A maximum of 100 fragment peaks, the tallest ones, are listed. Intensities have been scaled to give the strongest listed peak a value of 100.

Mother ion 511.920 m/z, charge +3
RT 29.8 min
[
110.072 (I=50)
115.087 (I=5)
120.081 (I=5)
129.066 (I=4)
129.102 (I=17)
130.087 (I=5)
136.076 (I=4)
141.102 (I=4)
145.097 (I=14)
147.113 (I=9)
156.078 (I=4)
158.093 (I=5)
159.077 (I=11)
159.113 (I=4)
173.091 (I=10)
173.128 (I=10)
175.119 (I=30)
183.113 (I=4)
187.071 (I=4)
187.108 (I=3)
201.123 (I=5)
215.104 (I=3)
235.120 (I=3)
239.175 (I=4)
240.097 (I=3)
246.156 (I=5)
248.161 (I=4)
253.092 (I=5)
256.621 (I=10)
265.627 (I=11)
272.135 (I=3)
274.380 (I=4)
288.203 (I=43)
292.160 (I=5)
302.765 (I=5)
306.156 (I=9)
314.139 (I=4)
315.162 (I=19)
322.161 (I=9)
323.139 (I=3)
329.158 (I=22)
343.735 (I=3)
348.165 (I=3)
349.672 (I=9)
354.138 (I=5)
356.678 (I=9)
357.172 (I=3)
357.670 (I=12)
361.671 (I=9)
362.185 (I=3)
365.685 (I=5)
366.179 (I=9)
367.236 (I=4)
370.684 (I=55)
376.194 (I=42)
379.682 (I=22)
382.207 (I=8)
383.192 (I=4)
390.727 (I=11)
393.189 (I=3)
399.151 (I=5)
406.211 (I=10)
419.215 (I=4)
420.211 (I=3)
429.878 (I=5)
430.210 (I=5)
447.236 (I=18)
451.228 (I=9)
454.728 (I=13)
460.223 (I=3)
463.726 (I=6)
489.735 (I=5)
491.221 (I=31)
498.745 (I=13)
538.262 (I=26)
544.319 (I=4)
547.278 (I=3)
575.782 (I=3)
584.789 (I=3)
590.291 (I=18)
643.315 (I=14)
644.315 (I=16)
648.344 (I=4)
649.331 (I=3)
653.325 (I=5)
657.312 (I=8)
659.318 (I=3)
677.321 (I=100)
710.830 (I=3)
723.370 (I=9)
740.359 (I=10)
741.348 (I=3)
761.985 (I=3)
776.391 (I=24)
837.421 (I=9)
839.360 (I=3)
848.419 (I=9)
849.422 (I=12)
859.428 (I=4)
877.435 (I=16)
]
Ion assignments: 677.32 -> y6 | 110.07 -> imm. H | 376.19 -> y3 | 491.22 -> y4 | 175.12 -> y1 | 776.39 -> y7 | 329.16 -> b6(2+) | 379.68 -> b7(2+) | 590.29 -> y5 | 877.44 -> y8 | 644.32 -> y12-H2O(2+) | 498.75 -> y9-H2O(2+) | 366.18 -> b3 | 657.31 -> b6 | 463.73 -> b9-H2O(2+) | 201.12 -> a2 | 653.33 -> y12(2+) | 158.09 -> y1-NH3 | 253.09 -> DH internal | 159.11 -> VS-CO internal | 859.43 -> y8-H2O | 420.21 -> b8-H2O(2+) | 393.19 -> GPHT internal | 215.10 -> VD internal | 348.17 -> b3-H2O | 547.28 -> y10-H2O(2+) | 584.79 -> y11(2+) | 710.83 -> y13(2+) | 659.32 -> y6-H2O | 187.11 -> VS internal | 272.14 -> y2-NH3 | 235.12 -> PH internal | 575.78 -> y11-H2O(2+)
Sequences that fit:
1. LDHGPHTVSVDSNR (almost certain)
Formula: C63H100N22O23; Calculated monoisotopic mass: 1532.7332 Da; Backbone bonds with an ion: 10 of 13; Observed mass: 1532.738 Da; Cleavage: one end was not made by the enzyme

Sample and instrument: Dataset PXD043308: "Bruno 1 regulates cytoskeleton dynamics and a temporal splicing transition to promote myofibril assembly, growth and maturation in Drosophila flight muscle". The sample originates from Drosophila melanogaster. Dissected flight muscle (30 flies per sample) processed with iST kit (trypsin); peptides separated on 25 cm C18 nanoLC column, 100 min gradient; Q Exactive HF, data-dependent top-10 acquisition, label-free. Recorded for this sample: material: flight muscle. Enzyme: trypsin. The peptide ions were fragmented by HCD; the mass spectrometer was Q Exactive HF.